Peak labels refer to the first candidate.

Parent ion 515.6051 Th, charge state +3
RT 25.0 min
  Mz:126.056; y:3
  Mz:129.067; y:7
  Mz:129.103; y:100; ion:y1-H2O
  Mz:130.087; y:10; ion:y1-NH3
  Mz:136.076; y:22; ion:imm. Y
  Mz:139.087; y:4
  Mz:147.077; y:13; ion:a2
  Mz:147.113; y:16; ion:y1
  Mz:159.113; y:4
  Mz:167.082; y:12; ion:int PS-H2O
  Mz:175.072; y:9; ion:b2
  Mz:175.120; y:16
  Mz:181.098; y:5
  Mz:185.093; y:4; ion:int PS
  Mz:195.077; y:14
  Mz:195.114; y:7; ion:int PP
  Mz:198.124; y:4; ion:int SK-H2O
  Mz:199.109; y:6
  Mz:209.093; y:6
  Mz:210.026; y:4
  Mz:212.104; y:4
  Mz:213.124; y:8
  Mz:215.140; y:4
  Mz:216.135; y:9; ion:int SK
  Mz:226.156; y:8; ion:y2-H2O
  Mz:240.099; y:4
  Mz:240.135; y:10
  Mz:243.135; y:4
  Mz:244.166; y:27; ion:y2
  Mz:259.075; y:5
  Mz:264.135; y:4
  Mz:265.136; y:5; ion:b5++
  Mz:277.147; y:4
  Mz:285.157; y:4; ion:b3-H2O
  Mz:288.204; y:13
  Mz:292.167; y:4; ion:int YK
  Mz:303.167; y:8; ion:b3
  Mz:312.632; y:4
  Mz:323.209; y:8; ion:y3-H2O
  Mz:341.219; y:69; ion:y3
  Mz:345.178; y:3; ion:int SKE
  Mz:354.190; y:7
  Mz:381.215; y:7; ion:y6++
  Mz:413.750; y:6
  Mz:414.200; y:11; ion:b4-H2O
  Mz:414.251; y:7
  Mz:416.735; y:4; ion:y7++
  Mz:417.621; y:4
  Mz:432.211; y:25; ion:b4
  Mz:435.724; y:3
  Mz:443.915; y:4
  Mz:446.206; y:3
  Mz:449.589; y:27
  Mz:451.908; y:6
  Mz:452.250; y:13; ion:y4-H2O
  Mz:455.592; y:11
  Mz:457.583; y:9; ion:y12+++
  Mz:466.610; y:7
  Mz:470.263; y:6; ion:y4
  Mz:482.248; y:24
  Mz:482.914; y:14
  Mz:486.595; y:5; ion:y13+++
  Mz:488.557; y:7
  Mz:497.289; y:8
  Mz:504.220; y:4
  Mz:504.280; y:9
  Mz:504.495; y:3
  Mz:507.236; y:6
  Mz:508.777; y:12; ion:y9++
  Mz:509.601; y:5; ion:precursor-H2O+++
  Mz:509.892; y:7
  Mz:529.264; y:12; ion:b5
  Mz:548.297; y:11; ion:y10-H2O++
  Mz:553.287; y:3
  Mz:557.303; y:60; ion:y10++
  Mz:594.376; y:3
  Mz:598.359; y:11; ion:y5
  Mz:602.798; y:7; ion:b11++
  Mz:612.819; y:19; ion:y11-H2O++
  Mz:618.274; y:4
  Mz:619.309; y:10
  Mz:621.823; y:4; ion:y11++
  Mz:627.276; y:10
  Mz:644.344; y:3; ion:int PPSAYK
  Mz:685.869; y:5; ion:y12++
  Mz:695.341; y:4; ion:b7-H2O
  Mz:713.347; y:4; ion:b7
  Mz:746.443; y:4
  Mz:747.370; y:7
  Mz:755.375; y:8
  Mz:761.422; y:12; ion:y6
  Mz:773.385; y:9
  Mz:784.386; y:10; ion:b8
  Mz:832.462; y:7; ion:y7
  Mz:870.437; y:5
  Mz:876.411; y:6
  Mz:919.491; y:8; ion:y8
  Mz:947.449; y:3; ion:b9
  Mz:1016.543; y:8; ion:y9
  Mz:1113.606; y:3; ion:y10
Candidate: SSKEPPSAYKEPPK
Assignment confidence: very strong
Mods: none
Formula: C69H109N17O23
Theoretical neutral mass: 1543.7882 Da
Error: +3.4 ppm
Cleavages seen: 13 of 13
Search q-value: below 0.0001
Source protein: Cyclin-dependent kinase 13 (CDK13, Q14004)
Residues: 285-298
Neutral mass: 1543.793 Da
Order not shown by the fragments: none

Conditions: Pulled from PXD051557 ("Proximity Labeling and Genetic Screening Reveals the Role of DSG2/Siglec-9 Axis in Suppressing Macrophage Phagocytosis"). Species sampled: Homo sapiens. Experimental condition: strain: A375 melanoma cell line; material: cells; extract: streptavidin enrichment of biotinylated proteins. The protein sample was treated with trypsin for digestion. For these measurements the instrument was Q Exactive and fragmentation was done by HCD.